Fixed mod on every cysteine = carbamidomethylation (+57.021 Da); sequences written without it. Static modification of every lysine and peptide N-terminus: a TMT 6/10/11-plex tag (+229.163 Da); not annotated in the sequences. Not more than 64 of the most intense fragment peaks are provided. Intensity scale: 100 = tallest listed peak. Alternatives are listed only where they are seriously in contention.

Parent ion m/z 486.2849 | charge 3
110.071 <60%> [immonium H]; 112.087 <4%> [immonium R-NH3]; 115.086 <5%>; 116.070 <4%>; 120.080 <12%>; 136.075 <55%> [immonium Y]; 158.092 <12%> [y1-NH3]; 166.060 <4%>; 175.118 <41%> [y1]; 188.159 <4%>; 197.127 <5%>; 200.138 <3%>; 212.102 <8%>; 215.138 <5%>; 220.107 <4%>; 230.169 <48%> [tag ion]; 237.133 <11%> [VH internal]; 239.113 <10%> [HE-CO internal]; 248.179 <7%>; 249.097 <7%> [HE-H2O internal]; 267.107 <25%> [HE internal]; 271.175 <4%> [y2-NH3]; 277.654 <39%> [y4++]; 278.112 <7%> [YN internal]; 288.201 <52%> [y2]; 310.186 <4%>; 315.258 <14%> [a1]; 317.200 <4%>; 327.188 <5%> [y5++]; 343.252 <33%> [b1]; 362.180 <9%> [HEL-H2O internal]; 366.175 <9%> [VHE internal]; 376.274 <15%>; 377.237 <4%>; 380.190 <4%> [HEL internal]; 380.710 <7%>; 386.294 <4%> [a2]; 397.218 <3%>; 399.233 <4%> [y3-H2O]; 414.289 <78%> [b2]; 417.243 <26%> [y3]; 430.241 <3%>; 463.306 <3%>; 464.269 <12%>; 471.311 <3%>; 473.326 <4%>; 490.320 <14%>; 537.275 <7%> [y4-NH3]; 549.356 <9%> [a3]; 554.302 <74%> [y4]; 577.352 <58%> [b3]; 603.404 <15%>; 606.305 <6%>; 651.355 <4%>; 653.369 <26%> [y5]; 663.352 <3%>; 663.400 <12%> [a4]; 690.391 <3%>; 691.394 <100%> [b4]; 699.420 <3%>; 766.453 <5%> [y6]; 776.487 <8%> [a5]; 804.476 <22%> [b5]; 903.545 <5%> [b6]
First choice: IAYNLVHELR (high)
Modifications: only the fixed ones | Molecular formula: C64[13C]4H110N17[15N]O17 | Precursor mass error: -4.9 ppm | Intensity explained: 84% | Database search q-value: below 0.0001 | Residues whose order the peaks leave open: none

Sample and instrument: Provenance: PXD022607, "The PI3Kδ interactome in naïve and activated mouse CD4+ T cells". The analysed material came from Mus musculus. The sample: material: CD4+ T cell blasts; extract: streptavidin affinity purification; mixed: p110δ-AviTag vs control pull-down, unstimulated vs TCR-stimulated. Enzyme: trypsin. Spectra were acquired by HCD fragmentation; the instrument was Q Exactive Plus.